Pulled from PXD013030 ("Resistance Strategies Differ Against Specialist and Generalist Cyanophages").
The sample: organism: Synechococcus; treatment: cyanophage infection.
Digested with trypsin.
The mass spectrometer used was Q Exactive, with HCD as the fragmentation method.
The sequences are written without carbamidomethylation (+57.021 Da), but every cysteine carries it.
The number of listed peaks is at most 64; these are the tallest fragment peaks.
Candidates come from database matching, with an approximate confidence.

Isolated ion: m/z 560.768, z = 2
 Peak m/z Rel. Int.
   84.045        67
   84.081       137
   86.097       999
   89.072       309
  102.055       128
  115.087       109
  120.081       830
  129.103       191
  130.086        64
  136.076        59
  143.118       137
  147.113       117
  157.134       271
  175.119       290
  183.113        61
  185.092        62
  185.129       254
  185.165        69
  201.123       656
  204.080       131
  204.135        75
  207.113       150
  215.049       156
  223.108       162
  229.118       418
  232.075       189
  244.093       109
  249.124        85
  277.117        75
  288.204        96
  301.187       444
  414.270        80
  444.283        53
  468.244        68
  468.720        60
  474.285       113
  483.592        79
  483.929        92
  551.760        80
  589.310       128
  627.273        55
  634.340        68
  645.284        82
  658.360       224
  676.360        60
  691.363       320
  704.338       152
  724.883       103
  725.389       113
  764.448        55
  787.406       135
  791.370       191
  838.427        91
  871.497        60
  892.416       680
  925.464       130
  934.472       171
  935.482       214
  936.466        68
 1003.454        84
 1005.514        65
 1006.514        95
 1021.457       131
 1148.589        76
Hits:
* VETSDDWIR (confidence 99%)
Molecular formula: C48H73N13O18; Explained intensity: 38%; Order not shown by the fragments: none
Explained peaks: {"immonium E-H2O": 84.045, "immonium L/I": 86.097, "immonium E": 102.055, "y1+": 175.119, "a2+": 201.123, "b2+": 229.118, "y2+": 288.204, "y3+": 474.285, "precursor-H2O++": 551.760, "y4+": 589.310, "y5+": 704.338, "y6+": 791.370, "y7+": 892.416, "y8-H2O+": 1003.454, "y8+": 1021.457}
Another precursor seems to contribute: LAFENQQLR/2 at m/z 559.80, with b2+ 185.129, y5+ 658.360, y6+ 787.406, y7+ 934.472, y8+ 1005.514